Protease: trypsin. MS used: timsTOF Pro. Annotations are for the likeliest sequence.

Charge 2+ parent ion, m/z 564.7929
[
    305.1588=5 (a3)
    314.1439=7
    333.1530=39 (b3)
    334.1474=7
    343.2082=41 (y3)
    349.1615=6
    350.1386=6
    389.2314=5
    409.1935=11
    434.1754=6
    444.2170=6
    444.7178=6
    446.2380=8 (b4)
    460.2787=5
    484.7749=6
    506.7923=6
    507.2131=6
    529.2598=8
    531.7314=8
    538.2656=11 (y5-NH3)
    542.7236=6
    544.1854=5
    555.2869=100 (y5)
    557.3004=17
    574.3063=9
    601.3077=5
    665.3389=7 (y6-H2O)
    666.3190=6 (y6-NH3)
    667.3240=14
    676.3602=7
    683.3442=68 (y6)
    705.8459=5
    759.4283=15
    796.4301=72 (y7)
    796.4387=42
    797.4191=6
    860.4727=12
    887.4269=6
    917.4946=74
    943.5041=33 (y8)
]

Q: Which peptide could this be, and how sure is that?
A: NAFLQPDPAR (prob. 0.99)

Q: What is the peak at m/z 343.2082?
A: What appears at m/z 343.2082 is y3, namely the last 3 residues (PAR), charge 1+.